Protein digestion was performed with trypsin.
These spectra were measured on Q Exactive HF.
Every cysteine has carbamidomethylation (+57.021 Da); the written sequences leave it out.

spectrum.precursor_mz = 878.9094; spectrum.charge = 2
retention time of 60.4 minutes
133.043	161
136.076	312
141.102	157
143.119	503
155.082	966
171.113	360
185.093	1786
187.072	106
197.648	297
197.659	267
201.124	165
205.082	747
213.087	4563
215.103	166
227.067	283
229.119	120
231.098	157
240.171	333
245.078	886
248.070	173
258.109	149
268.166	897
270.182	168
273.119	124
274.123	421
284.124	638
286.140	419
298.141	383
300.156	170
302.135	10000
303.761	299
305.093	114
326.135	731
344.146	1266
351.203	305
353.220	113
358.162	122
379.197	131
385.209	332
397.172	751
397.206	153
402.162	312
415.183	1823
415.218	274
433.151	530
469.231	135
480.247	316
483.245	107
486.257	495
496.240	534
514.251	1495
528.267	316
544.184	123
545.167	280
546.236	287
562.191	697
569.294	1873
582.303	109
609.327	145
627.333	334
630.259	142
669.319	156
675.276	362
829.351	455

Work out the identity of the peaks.
205.082 (y2 +DA), 302.135 (y3 +P), 415.218 (y4 +L), 569.294 (y6 +PG), 245.078 (b2 +ED), 344.146 (b3 +V), 415.183 (b4 +A), 514.251 (b5 +V), 627.333 (b6 +I), 187.072 (y2-H2O), 284.124 (y3-H2O), 397.206 (y4-H2O), 227.067 (b2-H2O), 326.135 (b3-H2O), 397.172 (b4-H2O), 496.240 (b5-H2O), 609.327 (b6-H2O), 486.257 (a5), 143.119 (int. VA-CO), 155.082 (int. PG), 171.113 (int. VA), 185.093 (int. PD-CO), 213.087 (int. PD), 215.103 (int. DV), 248.070 (int. CS), 258.109 (int. QE), 268.166 (int. PGL), 270.182 (int. VAV), 273.119 (int. SGQ), 274.123 (int. IC), 286.140 (int. DVA), 305.093 (int. CSG), 385.209 (int. DVAV), 402.162 (int. SGQE), 433.151 (int. CSGQ), 480.247 (int. PGLPD), 133.043 (immonium C(cam))

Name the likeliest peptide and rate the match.
EDVAVICSGQEPGLPDA
Confidence: near certain, 99%

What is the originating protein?
CD5 molecule like (CD5L, A0A9L0TP99), residues 373 to 389.